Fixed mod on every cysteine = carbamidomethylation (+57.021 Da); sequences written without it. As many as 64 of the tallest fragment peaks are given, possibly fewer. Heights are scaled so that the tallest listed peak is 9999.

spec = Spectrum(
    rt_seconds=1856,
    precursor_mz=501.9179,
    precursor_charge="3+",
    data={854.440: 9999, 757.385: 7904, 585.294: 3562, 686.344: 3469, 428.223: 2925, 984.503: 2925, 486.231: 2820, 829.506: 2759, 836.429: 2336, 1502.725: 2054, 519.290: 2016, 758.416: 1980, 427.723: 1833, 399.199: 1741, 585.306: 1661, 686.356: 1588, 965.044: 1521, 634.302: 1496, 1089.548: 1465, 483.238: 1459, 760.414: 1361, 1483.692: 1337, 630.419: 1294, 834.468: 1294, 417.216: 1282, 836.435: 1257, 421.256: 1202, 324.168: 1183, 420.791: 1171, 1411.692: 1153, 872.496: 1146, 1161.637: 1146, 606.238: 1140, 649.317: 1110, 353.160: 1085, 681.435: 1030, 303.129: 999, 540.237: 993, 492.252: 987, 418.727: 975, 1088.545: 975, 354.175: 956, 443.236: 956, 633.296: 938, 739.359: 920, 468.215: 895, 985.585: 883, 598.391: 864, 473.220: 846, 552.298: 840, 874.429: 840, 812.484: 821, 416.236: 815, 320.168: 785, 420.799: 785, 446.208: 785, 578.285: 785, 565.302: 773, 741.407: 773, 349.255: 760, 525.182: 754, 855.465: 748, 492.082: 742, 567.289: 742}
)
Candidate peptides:
  TNSISFPATVSHDK: 0.99
Mods: none | Formula: C65H102N18O23 | Precursor mass error: -3.1 ppm | Intensity explained: 41% | Backbone bonds with an ion: 8 of 13 | Organism: Chryseobacterium nematophagum | Neutral mass: 1502.732 Da | Order taken from the database: T1-S3, S5-F6, H12-K14
Assignments:
399.199 y(3)
486.231 y(4)
585.294 y(5)
686.344 y(6)
757.385 y(7)
854.440 y(8)
427.723 y(8)(2+)
1088.545 y(10)
303.129 b(3)
468.215 y(4)-H2O
567.289 y(5)-H2O
836.429 y(8)-H2O
492.252 y(9)-H2O(2+)
633.296 b(6)-NH3
324.168 internal VSH
417.216 internal FPAT

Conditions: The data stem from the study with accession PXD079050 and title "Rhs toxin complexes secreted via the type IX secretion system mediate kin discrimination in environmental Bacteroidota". The sample was taken from Chryseobacterium nematophagum. Proteolytic enzyme: trypsin. Recorded on timsTOF HT.